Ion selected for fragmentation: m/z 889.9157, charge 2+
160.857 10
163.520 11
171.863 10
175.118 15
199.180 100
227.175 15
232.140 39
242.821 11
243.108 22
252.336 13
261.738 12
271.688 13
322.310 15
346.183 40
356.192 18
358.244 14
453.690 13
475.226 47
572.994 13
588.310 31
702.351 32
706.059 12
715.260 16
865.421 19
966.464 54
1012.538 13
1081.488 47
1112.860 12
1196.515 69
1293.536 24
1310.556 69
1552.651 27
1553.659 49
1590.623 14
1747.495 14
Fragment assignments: y(1) +R at 175.118, y(2) +G at 232.140, y(3) +N at 346.183, y(4) +E at 475.226, y(5) +I at 588.310, y(6) +N at 702.351, y(7) +Y at 865.421, y(8) +T at 966.464, y(9) +D at 1081.488, y(10) +N(deam) at 1196.515, y(11) +N at 1310.556, y(14) +GGQ at 1552.651, b(2) +LI at 227.175, y(11)-NH3 at 1293.536, a(2) at 199.180, QN internal at 243.108, IGGQ internal at 356.192, y(14)+i at 1553.659
Likeliest peptide: LIGGQNN(deam)DTYNIENGR, 99%
Modifications: deamidation on N7
Molecular formula: C73H115N23O29
Calculated mass: 1777.8231 Da
Error: -3.5 ppm
Cleavages seen: 12 of 15
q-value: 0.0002
From protein: Metallophosphoesterase (Fjoh_4929, A5FA43)
Location: 841-856
Species: Flavobacterium johnsoniae
Residues whose order the peaks leave open: G3-Q5

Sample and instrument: Origin (species): Flavobacterium johnsoniae UW101. Recorded for this sample: strain: UW101; extract: SDS-PAGE gel bands, trypsin digest. The enzyme used for digestion was trypsin. The peptides were measured on Orbitrap Fusion Lumos.